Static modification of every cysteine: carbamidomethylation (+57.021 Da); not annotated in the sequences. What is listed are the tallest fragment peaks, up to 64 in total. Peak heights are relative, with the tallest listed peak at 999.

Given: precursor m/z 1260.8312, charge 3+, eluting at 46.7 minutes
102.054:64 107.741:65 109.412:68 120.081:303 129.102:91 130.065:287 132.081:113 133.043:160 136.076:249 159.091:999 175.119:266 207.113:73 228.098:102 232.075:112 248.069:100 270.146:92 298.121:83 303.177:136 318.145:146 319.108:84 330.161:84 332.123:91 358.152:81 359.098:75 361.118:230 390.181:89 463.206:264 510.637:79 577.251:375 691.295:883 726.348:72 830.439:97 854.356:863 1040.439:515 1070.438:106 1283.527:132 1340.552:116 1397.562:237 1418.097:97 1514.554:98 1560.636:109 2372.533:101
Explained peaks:
y1 +R: 175.119
y2 +Q: 303.177
y3 +C: 463.206
y4 +N: 577.251
y5 +N: 691.295
y6 +Y: 854.356
y7 +W: 1040.439
y9 +GW: 1283.527
y10 +G: 1340.552
y11 +G: 1397.562
y12 +Y: 1560.636
b6: 726.348
b9 +DND: 1070.438
b3-H2O: 318.145
a2: 207.113
int. CA: 232.075
int. SC: 248.069
int. SCA: 319.108
int. GGGW: 358.152
int. CAE: 361.118
Imm-E: 102.054
Imm-F: 120.081
Imm-C(cam): 133.043
Imm-Y: 136.076
Imm-W: 159.091
Candidates:
- FSTFDKDNDQWEESCAEMYGGGWWYNNCQR 0.90
PTMs: only the fixed ones
Theoretical neutral mass: 3779.4776 Da
Precursor mass error: -1.5 ppm
Bond coverage: 13 of 29
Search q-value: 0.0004
Protein's organism: Salmo salar
Observed mass: 3779.472 Da
Stretches of unproven order: F1-K6, D7-D9, Q10-M18, G22-W23

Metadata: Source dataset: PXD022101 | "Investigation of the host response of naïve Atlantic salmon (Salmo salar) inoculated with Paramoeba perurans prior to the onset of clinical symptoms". The sample originates from Salmo salar. The sample: material: blood serum. Proteolytic enzyme: trypsin. Fragmentation: HCD; instrument: Q Exactive.